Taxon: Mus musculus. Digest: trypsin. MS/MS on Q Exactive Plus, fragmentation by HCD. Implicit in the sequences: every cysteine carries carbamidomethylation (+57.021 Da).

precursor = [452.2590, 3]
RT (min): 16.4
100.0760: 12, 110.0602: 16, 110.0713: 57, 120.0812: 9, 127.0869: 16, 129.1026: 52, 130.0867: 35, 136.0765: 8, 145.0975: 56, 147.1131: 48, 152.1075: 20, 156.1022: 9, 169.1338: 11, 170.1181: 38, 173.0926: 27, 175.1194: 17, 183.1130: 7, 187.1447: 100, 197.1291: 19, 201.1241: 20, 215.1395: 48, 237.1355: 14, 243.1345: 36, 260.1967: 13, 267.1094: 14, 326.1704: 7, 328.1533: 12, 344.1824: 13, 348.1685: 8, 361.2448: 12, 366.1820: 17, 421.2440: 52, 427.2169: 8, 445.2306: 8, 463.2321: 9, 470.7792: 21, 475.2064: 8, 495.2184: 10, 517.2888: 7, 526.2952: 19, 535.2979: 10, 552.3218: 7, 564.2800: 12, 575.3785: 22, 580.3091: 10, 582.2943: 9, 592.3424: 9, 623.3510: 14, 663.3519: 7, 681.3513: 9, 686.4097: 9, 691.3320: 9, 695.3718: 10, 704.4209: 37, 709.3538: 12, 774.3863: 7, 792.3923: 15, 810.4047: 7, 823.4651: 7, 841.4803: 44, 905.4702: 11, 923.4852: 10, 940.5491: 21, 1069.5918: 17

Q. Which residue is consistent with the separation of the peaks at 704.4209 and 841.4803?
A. The spacing of 137.0594 matches histidine (H), whose residue mass is 137.0589.

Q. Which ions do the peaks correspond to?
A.
TI-CO internal: 187.14
imm H: 110.07
a2: 145.10
y1-H2O: 129.10
y6^2: 421.24
TI internal: 215.14
y1: 147.11
y6: 841.48
y5: 704.42
IE internal: 243.13
y1-NH3: 130.09
b2: 173.09
y4: 575.38
y7: 940.55
y7^2: 470.78
TI-H2O internal: 197.13
y8-H2O^2: 526.30
y8: 1069.59
VH internal: 237.14
HE internal: 267.11
EK(hib) internal: 344.18
y2: 260.20
y3: 361.24
y8^2: 535.30
EVHE internal: 495.22
VHEK(hib) internal: 580.31
y5-H2O: 686.41
HEK(hib)T internal: 582.29
EK(hib)T-H2O internal: 427.22
EK(hib)T internal: 445.23
EK(hib)-H2O internal: 326.17
y6-H2O: 823.47

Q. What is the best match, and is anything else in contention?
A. {"ATIEVHEK(hib)TLK": "90%"}